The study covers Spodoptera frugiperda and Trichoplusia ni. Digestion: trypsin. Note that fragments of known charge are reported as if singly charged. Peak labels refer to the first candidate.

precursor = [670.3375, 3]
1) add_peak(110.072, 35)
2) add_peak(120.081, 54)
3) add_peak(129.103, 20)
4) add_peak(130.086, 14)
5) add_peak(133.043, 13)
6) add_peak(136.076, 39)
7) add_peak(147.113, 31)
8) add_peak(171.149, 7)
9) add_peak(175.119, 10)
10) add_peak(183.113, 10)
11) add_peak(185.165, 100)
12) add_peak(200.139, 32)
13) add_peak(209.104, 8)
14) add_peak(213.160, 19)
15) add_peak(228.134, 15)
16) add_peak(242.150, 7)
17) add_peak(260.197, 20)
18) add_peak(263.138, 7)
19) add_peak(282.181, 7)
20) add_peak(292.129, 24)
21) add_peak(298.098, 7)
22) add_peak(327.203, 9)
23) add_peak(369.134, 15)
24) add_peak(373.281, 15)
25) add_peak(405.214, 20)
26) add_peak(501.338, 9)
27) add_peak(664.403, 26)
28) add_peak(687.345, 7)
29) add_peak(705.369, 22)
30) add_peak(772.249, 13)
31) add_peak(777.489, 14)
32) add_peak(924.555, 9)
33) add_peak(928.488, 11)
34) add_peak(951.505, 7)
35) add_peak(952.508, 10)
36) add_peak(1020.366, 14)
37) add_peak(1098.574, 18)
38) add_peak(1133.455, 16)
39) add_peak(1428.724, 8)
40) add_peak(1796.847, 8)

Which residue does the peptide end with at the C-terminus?
Lysine (K).

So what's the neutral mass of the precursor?
2007.991 Da, where the mass equals 3 times (m/z − 1.00728).

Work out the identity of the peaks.
imm H = 110.072; imm F = 120.081; y(1)-H2O+ = 129.103; y(1)-NH3+ = 130.086; imm C(cam) = 133.043; imm Y = 136.076; y(1)+ = 147.113; a(2)+ = 185.165; int. AH = 209.104; b(2)+ = 213.160; int. QL = 242.150; y(2)+ = 260.197; int. YQ = 292.129; int. HC(cam) = 298.098; int. C(cam)AH = 369.134; y(3)+ = 373.281; int. LYQ = 405.214; y(4)+ = 501.338; y(5)+ = 664.403; y(6)+ = 777.489; y(7)+ = 924.555; y(11)+ = 1428.724; y(14)+ = 1796.847

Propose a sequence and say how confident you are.
VIC(cam)AHC(cam)QDTFLYQLLK [very high]

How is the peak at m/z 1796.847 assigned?
That peak, m/z 1796.847, is y(14)+: the last 14 residues (CAHCQDTFLYQLLK), charge 1+.